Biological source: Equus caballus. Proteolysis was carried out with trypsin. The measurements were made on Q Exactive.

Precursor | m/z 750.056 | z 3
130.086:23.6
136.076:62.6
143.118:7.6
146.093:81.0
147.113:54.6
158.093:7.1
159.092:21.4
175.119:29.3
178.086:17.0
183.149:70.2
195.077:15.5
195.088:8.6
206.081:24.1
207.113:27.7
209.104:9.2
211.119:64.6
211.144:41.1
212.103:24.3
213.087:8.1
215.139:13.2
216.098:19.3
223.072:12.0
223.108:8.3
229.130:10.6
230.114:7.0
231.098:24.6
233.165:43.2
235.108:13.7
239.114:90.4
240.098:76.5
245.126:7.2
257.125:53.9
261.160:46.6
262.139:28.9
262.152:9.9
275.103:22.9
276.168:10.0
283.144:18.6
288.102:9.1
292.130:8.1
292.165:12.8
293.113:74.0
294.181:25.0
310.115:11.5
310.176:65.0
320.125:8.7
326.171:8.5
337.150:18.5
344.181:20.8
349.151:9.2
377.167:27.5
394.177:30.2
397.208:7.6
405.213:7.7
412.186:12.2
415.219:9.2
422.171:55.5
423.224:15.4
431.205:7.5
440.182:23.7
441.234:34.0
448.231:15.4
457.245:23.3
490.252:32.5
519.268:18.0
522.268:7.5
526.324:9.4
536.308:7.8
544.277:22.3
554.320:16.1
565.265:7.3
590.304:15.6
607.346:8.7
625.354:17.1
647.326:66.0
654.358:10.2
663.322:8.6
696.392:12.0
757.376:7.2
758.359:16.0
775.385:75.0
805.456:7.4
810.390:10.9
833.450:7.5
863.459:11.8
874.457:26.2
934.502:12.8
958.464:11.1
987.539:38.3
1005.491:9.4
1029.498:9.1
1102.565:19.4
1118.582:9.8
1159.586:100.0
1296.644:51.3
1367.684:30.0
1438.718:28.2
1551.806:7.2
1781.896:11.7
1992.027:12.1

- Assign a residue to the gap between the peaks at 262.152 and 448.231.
  Spacing 186.079 -> tryptophan (W), residue mass 186.079.

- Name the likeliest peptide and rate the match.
  QQPLTELAAHGDLVQGAAWSR
ID confidence: 99%

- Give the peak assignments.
  158.093 [y1-17], 159.092 [immonium W], 175.119 [y1], 229.130 [a2], 239.114 [b2-18], 240.098 [b2-17], 245.126 [y2-17], 257.125 [b2], 262.152 [y2], 310.115 [internal HGD], 326.171 [internal LTE-18], 337.150 [b3-17], 344.181 [internal LTE], 415.219 [internal TELA], 431.205 [y3-17], 441.234 [internal PLTE], 448.231 [y3], 519.268 [y4], 554.320 [internal PLTEL], 590.304 [y5], 625.354 [internal PLTELA], 647.326 [y6], 757.376 [y7-18], 758.359 [y7-17], 775.385 [y7], 863.459 [b8-18], 874.457 [y8], 934.502 [b9-18], 987.539 [y9], 1102.565 [y10], 1159.586 [y11], 1296.644 [y12], 1367.684 [y13], 1438.718 [y14], 1551.806 [y15], 1781.896 [y17], 1992.027 [y19]

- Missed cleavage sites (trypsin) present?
  Missed sites: 0.

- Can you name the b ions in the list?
  b2.

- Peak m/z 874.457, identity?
  The ion y8 accounts for m/z 874.457: the last 8 residues (VQGAAWSR), charge 1+.

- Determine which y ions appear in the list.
  y1, y2, y3, y4, y5, y6, y7, y8, y9, y10, y11, y12, y13, y14, y15, y17 and y19.